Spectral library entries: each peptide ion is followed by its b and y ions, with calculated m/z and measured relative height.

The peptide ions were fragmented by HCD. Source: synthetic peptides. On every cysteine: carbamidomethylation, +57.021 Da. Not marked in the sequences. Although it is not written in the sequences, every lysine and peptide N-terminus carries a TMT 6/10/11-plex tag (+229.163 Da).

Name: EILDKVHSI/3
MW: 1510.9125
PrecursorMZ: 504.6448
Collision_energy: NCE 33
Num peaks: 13
110.071 35 imm H
132.102 2 y1
219.134 9 y2
356.193 8 y3
359.213 2 b1
406.763 2 y5^2
472.297 4 b2
529.337 42 b5^2
578.871 100 b6^2
585.381 2 b3
647.400 12 b7^2
690.916 1 b8^2
700.408 7 b4

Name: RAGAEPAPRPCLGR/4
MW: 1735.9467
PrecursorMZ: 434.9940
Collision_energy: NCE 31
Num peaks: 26
175.119 7 y1
193.639 5 b1^2
232.140 2 y2
257.669 1 b3^2
293.187 4 b4^2
301.658 8 y5^2
341.855 6 y9^3
345.224 3 y3
357.708 55 b5^2
379.223 18 b9^3
406.235 14 b6^2
428.235 19 y7^2
441.753 35 b7^2
463.753 8 y8^2
464.917 5 b11^3
502.612 2 b12^3
505.255 5 y4
512.279 100 y9^2
521.619 11 b13^3
576.801 3 y10^2
602.308 32 y5
612.319 2 y11^2
640.830 3 y12^2
676.349 3 y13^2
714.410 2 b5
882.500 2 b7

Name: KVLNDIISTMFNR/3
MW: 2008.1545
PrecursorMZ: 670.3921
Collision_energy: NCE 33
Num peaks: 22
175.119 12 y1
289.162 2 y2
294.218 5 b1^2
343.752 9 b2^2
400.294 17 b3^2
457.315 11 b4^2
514.829 100 b5^2
567.271 3 y4
571.371 36 b6^2
587.428 2 b1
627.913 17 b7^2
668.318 5 y5
721.953 5 b9^2
755.350 23 y6
787.473 3 b10^2
861.007 2 b11^2
868.435 18 y7
918.029 6 b12^2
981.519 17 y8
1096.546 4 y9
1210.589 6 y10
1323.673 2 y11

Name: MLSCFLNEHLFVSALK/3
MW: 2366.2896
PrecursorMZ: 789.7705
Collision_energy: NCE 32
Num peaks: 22
361.211 3 b1
376.276 38 y1
474.295 5 b2
489.360 31 y2
560.397 25 y3
572.358 8 y8^2
647.429 73 y4
681.331 100 b9^2
721.357 13 b4
737.873 60 b10^2
746.497 50 y5
750.443 6 y11^2
811.407 44 b11^2
860.941 18 b12^2
868.426 21 b5
893.566 89 y6
904.457 3 b13^2
981.510 20 b6
1006.650 30 y7
1095.553 15 b7
1143.709 5 y8
1224.595 41 b8

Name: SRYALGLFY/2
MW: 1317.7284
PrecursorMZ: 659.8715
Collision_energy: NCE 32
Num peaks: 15
182.081 25 y1
329.150 50 y2
354.206 5 b4^2
410.748 7 b5^2
439.258 26 b6^2
473.303 4 b2
495.800 84 b7^2
569.335 100 b8^2
636.367 2 b3
707.404 5 b4
820.488 7 b5
877.509 27 b6
990.593 59 b7
1002.541 2 y8
1137.662 10 b8

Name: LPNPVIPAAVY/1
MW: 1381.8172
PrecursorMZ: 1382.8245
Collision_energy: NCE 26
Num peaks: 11
343.254 7 b1
520.277 5 y5
554.350 8 b3
633.361 4 y6
750.471 21 b5
829.482 6 y8
863.555 100 b6
1031.645 6 b8
1040.578 18 y10
1102.682 12 b9
1201.751 20 b10

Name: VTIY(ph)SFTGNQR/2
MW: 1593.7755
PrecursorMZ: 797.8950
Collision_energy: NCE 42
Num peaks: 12
175.119 100 y1
303.178 22 y2
329.239 85 b1
430.286 76 b2
474.242 31 y4
543.370 38 b3
575.290 16 y5
722.358 12 y6
786.400 22 b4
809.390 15 y7
1052.420 13 y8
1266.551 12 y10

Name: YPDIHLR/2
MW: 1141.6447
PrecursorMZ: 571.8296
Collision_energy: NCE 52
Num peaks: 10
175.119 100 y1
288.203 16 y2
393.234 49 b1
425.262 9 y3
490.286 2 b2
538.346 29 y4
605.313 97 b3
653.373 2 y5
718.397 6 b4
750.426 3 y6

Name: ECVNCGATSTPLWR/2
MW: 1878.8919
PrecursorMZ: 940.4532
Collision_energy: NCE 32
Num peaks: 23
175.119 100 y1
359.213 95 b1
361.198 16 y2
474.282 3 y3
519.243 78 b2
571.335 68 y4
618.312 52 b3
672.383 16 y5
732.355 44 b4
759.415 20 y6
860.462 24 y7
892.385 26 b5
949.407 21 b6
988.521 36 y9
1020.444 35 b7
1121.492 27 b8
1148.552 26 y10
1208.524 22 b9
1262.595 55 y11
1309.571 44 b10
1361.663 21 y12
1519.708 14 b12
1521.694 38 y13

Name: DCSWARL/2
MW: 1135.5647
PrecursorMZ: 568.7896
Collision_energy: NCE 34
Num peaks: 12
132.102 18 y1
288.203 8 y2
345.197 95 b1
359.240 11 y3
503.242 100 b6^2
505.228 22 b2
545.319 14 y4
592.260 90 b3
632.352 13 y5
778.339 77 b4
792.382 69 y6
849.376 53 b5

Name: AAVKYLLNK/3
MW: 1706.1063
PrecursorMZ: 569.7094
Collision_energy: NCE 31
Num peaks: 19
301.207 24 b1
372.244 17 b2
376.276 24 y1
414.789 38 b4^2
471.313 15 b3
490.319 51 y2
496.321 54 b5^2
552.863 100 b6^2
603.403 65 y3
609.405 56 b7^2
618.908 23 y6^2
666.426 23 b8^2
668.442 18 y7^2
703.960 49 y8^2
716.487 26 y4
879.550 23 y5
991.634 3 b5
1104.718 5 b6
1217.802 4 b7